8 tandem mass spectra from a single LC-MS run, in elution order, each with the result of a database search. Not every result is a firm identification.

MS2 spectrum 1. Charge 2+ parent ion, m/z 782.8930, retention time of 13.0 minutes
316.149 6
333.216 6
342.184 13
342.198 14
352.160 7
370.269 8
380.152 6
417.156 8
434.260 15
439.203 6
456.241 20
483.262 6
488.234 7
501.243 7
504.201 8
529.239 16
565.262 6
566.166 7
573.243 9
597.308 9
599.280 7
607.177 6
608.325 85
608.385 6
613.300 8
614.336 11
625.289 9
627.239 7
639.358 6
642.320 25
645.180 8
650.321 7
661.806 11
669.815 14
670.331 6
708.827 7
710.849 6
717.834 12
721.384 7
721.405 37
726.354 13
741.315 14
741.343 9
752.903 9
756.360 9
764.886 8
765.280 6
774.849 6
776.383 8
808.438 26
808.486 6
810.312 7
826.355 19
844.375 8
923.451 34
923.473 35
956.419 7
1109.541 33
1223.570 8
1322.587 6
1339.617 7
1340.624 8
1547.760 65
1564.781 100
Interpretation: LLDNWDSLSSTVSK, 0.99
Modifications: none; Elemental formula: C68H109N17O25; Mass error: -4.2 ppm; Observed mass: 1563.771 Da
Peak labels:
316.149 6 int DSL
333.216 6 y3
342.184 13 ?
342.198 14 b3
352.160 7 ?
370.269 8 ?
380.152 6 ?
417.156 8 ?
434.260 15 y4
439.203 6 ?
456.241 20 b4
483.262 6 ?
488.234 7 ?
501.243 7 ?
504.201 8 ?
529.239 16 int LDNW
565.262 6 ?
566.166 7 ?
573.243 9 ?
597.308 9 ?
599.280 7 ?
607.177 6 ?
608.325 85 y6
608.385 6 ?
613.300 8 ?
614.336 11 ?
625.289 9 b5-NH3
627.239 7 ?
639.358 6 ?
642.320 25 b5
645.180 8 ?
650.321 7 ?
661.806 11 ?
669.815 14 y12++
670.331 6 ?
708.827 7 ?
710.849 6 ?
717.834 12 y13-NH3++
721.384 7 ?
721.405 37 y7
726.354 13 y13++
741.315 14 ?
741.343 9 ?
752.903 9 ?
756.360 9 ?
764.886 8 ?
765.280 6 ?
774.849 6 ?
776.383 8 ?
808.438 26 y8
808.486 6 ?
810.312 7 ?
826.355 19 ?
844.375 8 b7
923.451 34 ?
923.473 35 y9
956.419 7 ?
1109.541 33 y10
1223.570 8 y11
1322.587 6 ?
1339.617 7 ?
1340.624 8 ?
1547.760 65 ?
1564.781 100 prec

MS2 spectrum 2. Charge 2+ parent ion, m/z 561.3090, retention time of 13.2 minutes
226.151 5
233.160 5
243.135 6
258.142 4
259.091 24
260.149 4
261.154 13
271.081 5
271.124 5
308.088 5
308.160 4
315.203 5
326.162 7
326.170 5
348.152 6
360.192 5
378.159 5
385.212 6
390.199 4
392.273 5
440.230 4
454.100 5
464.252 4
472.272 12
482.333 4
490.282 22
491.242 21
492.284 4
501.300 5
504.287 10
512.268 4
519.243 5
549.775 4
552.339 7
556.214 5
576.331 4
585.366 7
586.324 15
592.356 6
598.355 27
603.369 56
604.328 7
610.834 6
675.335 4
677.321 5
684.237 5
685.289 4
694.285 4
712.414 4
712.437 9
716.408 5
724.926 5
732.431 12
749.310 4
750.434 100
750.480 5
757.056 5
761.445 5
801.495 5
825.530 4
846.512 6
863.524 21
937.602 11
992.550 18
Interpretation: EEIFLETLK, 0.99
Modifications: none; Elemental formula: C52H84N10O17; Mass error: +1.7 ppm; Observed mass: 1120.603 Da
Peak labels:
226.151 5 ?
233.160 5 ?
243.135 6 int EI
258.142 4 ?
259.091 24 b2
260.149 4 ?
261.154 13 ?
271.081 5 ?
271.124 5 ?
308.088 5 ?
308.160 4 ?
315.203 5 ?
326.162 7 ?
326.170 5 ?
348.152 6 ?
360.192 5 ?
378.159 5 ?
385.212 6 ?
390.199 4 int EIF
392.273 5 ?
440.230 4 ?
454.100 5 ?
464.252 4 ?
472.272 12 y4-H2O
482.333 4 ?
490.282 22 y4
491.242 21 ?
492.284 4 ?
501.300 5 ?
504.287 10 ?
512.268 4 ?
519.243 5 b4
549.775 4 ?
552.339 7 ?
556.214 5 ?
576.331 4 ?
585.366 7 y5-H2O
586.324 15 ?
592.356 6 ?
598.355 27 ?
603.369 56 y5
604.328 7 ?
610.834 6 ?
675.335 4 ?
677.321 5 ?
684.237 5 ?
685.289 4 ?
694.285 4 ?
712.414 4 ?
712.437 9 ?
716.408 5 ?
724.926 5 ?
732.431 12 y6-H2O
749.310 4 ?
750.434 100 y6
750.480 5 ?
757.056 5 ?
761.445 5 ?
801.495 5 ?
825.530 4 ?
846.512 6 ?
863.524 21 y7
937.602 11 ?
992.550 18 y8

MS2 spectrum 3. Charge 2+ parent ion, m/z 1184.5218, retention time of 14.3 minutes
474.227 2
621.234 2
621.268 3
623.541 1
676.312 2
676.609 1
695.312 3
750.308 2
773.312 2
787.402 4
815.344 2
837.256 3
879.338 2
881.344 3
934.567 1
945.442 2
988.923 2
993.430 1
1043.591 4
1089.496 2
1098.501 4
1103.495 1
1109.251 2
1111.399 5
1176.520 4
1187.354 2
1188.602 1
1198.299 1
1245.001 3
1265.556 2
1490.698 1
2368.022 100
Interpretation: GDPQYLLDSNSWIEEM[Oxidation]PSDR, 0.90
Modifications: oxidation on M16; Elemental formula: C101H150N26O38S; Mass error: -1.5 ppm; Observed mass: 2367.029 Da
Peak labels:
474.227 2 y4
621.234 2 ?
621.268 3 y5
623.541 1 ?
676.312 2 ?
676.609 1 ?
695.312 3 ?
750.308 2 y6
773.312 2 ?
787.402 4 b7
815.344 2 ?
837.256 3 ?
879.338 2 y7
881.344 3 ?
934.567 1 ?
945.442 2 ?
988.923 2 ?
993.430 1 ?
1043.591 4 ?
1089.496 2 y18-H2O++
1098.501 4 y18++
1103.495 1 b10
1109.251 2 ?
1111.399 5 ?
1176.520 4 ?
1187.354 2 ?
1188.602 1 ?
1198.299 1 ?
1245.001 3 ?
1265.556 2 y10
1490.698 1 ?
2368.022 100 ?

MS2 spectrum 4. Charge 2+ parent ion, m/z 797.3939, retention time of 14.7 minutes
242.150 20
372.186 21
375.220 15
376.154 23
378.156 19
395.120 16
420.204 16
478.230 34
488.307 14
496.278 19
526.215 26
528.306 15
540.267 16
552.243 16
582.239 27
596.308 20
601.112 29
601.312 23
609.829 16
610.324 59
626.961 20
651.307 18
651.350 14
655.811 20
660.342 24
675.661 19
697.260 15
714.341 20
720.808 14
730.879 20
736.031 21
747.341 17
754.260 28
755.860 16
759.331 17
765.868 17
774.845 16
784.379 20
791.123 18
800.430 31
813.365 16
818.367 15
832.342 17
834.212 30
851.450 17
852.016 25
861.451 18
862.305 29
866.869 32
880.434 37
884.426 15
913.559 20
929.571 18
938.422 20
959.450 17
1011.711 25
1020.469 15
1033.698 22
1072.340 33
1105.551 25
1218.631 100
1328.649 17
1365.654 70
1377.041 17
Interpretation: VEM[Oxidation]PQLDNYLDKL, 0.90
Modifications: oxidation on M3; Elemental formula: C70H112N16O24S; Mass error: -1.5 ppm; Protein's organism: Plasmodium berghei; Observed mass: 1592.773 Da
Peak labels:
242.150 20 ?
372.186 21 ?
375.220 15 y3
376.154 23 b3
378.156 19 ?
395.120 16 ?
420.204 16 ?
478.230 34 ?
488.307 14 y4
496.278 19 ?
526.215 26 ?
528.306 15 ?
540.267 16 ?
552.243 16 ?
582.239 27 ?
596.308 20 ?
601.112 29 ?
601.312 23 y10-NH3++
609.829 16 y10++
610.324 59 ?
626.961 20 ?
651.307 18 ?
651.350 14 ?
655.811 20 ?
660.342 24 ?
675.661 19 ?
697.260 15 ?
714.341 20 b6
720.808 14 ?
730.879 20 ?
736.031 21 ?
747.341 17 ?
754.260 28 ?
755.860 16 ?
759.331 17 ?
765.868 17 ?
774.845 16 ?
784.379 20 ?
791.123 18 ?
800.430 31 ?
813.365 16 ?
818.367 15 ?
832.342 17 ?
834.212 30 ?
851.450 17 ?
852.016 25 ?
861.451 18 ?
862.305 29 ?
866.869 32 ?
880.434 37 y7
884.426 15 ?
913.559 20 ?
929.571 18 ?
938.422 20 ?
959.450 17 ?
1011.711 25 ?
1020.469 15 ?
1033.698 22 ?
1072.340 33 ?
1105.551 25 ?
1218.631 100 y10
1328.649 17 ?
1365.654 70 y11
1377.041 17 ?

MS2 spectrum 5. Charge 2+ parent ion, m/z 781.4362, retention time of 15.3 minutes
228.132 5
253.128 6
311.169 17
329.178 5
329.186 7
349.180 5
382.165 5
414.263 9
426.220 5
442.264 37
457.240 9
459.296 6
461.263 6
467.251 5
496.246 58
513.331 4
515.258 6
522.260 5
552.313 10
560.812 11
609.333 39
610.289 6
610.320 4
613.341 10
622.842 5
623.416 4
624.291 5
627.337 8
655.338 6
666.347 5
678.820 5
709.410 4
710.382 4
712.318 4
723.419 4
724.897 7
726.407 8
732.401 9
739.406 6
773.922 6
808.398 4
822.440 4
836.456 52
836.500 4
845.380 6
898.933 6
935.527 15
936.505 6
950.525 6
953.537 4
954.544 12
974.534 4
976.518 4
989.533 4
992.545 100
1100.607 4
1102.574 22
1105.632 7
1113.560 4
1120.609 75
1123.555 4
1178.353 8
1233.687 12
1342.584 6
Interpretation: LTNIQGVNLLFSSR, 0.99
Modifications: none; Elemental formula: C69H116N20O21; Mass error: -2.9 ppm; Observed mass: 1560.858 Da
Peak labels:
228.132 5 int NI
253.128 6 ?
311.169 17 b3-H2O
329.178 5 b3
329.186 7 ?
349.180 5 y3
382.165 5 ?
414.263 9 ?
426.220 5 ?
442.264 37 b4
457.240 9 int TNIQ
459.296 6 ?
461.263 6 ?
467.251 5 ?
496.246 58 y4
513.331 4 ?
515.258 6 ?
522.260 5 ?
552.313 10 b5-H2O
560.812 11 y10++
609.333 39 y5
610.289 6 ?
610.320 4 b6-NH3
613.341 10 ?
622.842 5 ?
623.416 4 ?
624.291 5 ?
627.337 8 b6
655.338 6 ?
666.347 5 ?
678.820 5 ?
709.410 4 ?
710.382 4 ?
712.318 4 ?
723.419 4 ?
724.897 7 y13++
726.407 8 b7
732.401 9 ?
739.406 6 ?
773.922 6 ?
808.398 4 ?
822.440 4 b8-H2O
836.456 52 y7
836.500 4 ?
845.380 6 ?
898.933 6 ?
935.527 15 y8
936.505 6 b9-NH3
950.525 6 ?
953.537 4 b9
954.544 12 ?
974.534 4 y9-H2O
976.518 4 ?
989.533 4 ?
992.545 100 y9
1100.607 4 ?
1102.574 22 y10-H2O
1105.632 7 ?
1113.560 4 ?
1120.609 75 y10
1123.555 4 ?
1178.353 8 ?
1233.687 12 y11
1342.584 6 ?

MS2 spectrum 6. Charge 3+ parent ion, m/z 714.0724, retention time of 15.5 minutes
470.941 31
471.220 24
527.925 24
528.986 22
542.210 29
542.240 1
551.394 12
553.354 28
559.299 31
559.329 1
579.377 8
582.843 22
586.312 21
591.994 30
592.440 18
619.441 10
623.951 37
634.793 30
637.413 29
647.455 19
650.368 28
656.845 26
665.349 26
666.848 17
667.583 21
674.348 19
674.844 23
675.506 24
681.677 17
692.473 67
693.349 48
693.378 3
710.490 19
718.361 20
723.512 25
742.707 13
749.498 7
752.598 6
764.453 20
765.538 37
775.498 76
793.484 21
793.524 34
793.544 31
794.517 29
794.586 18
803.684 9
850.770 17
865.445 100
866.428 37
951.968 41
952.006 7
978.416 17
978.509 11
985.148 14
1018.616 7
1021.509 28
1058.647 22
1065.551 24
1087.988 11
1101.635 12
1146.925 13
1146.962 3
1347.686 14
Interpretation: RLPVLITPQGSLFESNAIGK, 0.90
Modifications: none; Elemental formula: C97H162N26O28; Mass error: -4.6 ppm; Protein's organism: Plasmodium berghei; Observed mass: 2139.195 Da
Peak labels:
470.941 31 ?
471.220 24 ?
527.925 24 ?
528.986 22 ?
542.210 29 ?
542.240 1 ?
551.394 12 ?
553.354 28 ?
559.299 31 ?
559.329 1 ?
579.377 8 ?
582.843 22 ?
586.312 21 ?
591.994 30 y17+++
592.440 18 ?
619.441 10 ?
623.951 37 ?
634.793 30 ?
637.413 29 ?
647.455 19 ?
650.368 28 ?
656.845 26 ?
665.349 26 y13-H2O++
666.848 17 ?
667.583 21 ?
674.348 19 y13++
674.844 23 y13++ isotope
675.506 24 ?
681.677 17 ?
692.473 67 b6
693.349 48 ?
693.378 3 ?
710.490 19 ?
718.361 20 y7
723.512 25 ?
742.707 13 ?
749.498 7 ?
752.598 6 ?
764.453 20 ?
765.538 37 ?
775.498 76 ?
793.484 21 ?
793.524 34 b7
793.544 31 ?
794.517 29 ?
794.586 18 ?
803.684 9 ?
850.770 17 ?
865.445 100 y8
866.428 37 ?
951.968 41 ?
952.006 7 ?
978.416 17 ?
978.509 11 y9
985.148 14 ?
1018.616 7 b9
1021.509 28 ?
1058.647 22 b10-NH3
1065.551 24 y10
1087.988 11 ?
1101.635 12 ?
1146.925 13 ?
1146.962 3 ?
1347.686 14 y13

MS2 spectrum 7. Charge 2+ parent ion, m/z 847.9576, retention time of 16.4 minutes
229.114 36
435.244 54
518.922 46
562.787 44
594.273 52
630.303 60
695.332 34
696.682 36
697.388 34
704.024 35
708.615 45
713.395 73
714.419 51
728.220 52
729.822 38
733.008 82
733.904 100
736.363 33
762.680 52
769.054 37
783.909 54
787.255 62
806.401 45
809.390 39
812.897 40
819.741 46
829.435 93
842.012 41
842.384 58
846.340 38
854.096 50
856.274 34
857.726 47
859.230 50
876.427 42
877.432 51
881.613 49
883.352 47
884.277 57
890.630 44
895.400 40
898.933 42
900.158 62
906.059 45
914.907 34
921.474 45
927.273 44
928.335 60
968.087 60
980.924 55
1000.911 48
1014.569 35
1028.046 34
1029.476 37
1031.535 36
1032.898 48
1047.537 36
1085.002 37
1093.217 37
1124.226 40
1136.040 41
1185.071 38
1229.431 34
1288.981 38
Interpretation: EVPAWVALDPAALNTK, 0.60
Observed mass: 1693.901 Da
Peak labels:
229.114 36 b2
435.244 54 ?
518.922 46 ?
562.787 44 ?
594.273 52 ?
630.303 60 ?
695.332 34 ?
696.682 36 ?
697.388 34 y7-NH3
704.024 35 ?
708.615 45 ?
713.395 73 ?
714.419 51 y7
728.220 52 ?
729.822 38 ?
733.008 82 ?
733.904 100 y14++
736.363 33 ?
762.680 52 ?
769.054 37 ?
783.909 54 ?
787.255 62 ?
806.401 45 ?
809.390 39 ?
812.897 40 ?
819.741 46 ?
829.435 93 y8
842.012 41 ?
842.384 58 ?
846.340 38 ?
854.096 50 ?
856.274 34 ?
857.726 47 ?
859.230 50 ?
876.427 42 ?
877.432 51 ?
881.613 49 ?
883.352 47 ?
884.277 57 ?
890.630 44 ?
895.400 40 ?
898.933 42 ?
900.158 62 ?
906.059 45 ?
914.907 34 ?
921.474 45 ?
927.273 44 ?
928.335 60 ?
968.087 60 ?
980.924 55 ?
1000.911 48 ?
1014.569 35 ?
1028.046 34 ?
1029.476 37 ?
1031.535 36 ?
1032.898 48 ?
1047.537 36 ?
1085.002 37 ?
1093.217 37 ?
1124.226 40 ?
1136.040 41 ?
1185.071 38 ?
1229.431 34 ?
1288.981 38 ?

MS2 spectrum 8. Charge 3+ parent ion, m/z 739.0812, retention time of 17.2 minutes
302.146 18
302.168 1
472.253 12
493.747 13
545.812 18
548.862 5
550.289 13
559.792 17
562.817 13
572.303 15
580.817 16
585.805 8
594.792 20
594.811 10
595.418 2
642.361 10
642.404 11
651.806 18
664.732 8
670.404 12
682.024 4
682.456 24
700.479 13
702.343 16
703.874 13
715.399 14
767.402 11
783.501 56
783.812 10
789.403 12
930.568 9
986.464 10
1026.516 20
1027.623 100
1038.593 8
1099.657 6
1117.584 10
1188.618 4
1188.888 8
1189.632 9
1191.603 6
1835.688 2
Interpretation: LRQPFM[Oxidation]QSLAPFTPIILAR, 0.90
Modifications: oxidation on M6; Elemental formula: C103H167N27O25S; Mass error: -5.8 ppm; Observed mass: 2214.222 Da
Peak labels:
302.146 18 ?
302.168 1 ?
472.253 12 ?
493.747 13 b8-H2O++
545.812 18 ?
548.862 5 ?
550.289 13 b9-H2O++
559.792 17 ?
562.817 13 ?
572.303 15 ?
580.817 16 ?
585.805 8 b10-H2O++
594.792 20 ?
594.811 10 b10++
595.418 2 ?
642.361 10 b5
642.404 11 ?
651.806 18 ?
664.732 8 ?
670.404 12 ?
682.024 4 ?
682.456 24 y6
700.479 13 ?
702.343 16 ?
703.874 13 ?
715.399 14 ?
767.402 11 b13++
783.501 56 y7
783.812 10 ?
789.403 12 b6
930.568 9 y8
986.464 10 b8-H2O
1026.516 20 ?
1027.623 100 y9
1038.593 8 ?
1099.657 6 ?
1117.584 10 b9
1188.618 4 b10
1188.888 8 ?
1189.632 9 ?
1191.603 6 ?
1835.688 2 ?

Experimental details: Digest: trypsin.